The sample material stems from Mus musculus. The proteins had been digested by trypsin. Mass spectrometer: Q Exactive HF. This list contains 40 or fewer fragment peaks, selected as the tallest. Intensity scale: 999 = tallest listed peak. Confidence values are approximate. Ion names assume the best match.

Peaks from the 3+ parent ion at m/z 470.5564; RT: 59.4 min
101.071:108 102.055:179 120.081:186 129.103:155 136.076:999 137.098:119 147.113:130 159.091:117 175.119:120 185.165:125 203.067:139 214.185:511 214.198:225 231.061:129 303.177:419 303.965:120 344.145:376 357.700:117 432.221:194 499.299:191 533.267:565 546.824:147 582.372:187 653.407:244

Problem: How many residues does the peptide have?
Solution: A total of 11 residues.

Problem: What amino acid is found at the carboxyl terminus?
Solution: It is arginine (R).

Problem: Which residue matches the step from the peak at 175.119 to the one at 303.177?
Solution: Observed difference: 128.058. Matching residue: glutamine (Q). Residue mass: 128.059.

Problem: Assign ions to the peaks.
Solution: y1 +R = 175.119 | y2 +Q = 303.177 | y3 +E = 432.221 | y4 +T = 533.267 | b2 +DD = 231.061 | b3 +L = 344.145 | a2 = 203.067 | immonium Q = 101.071 | immonium E = 102.055 | immonium Y = 136.076

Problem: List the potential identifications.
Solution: DDLLQEYTEQR, probability 99%

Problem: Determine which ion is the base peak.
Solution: For m/z 136.076, the assignment is immonium Y: the immonium ion of tyrosine.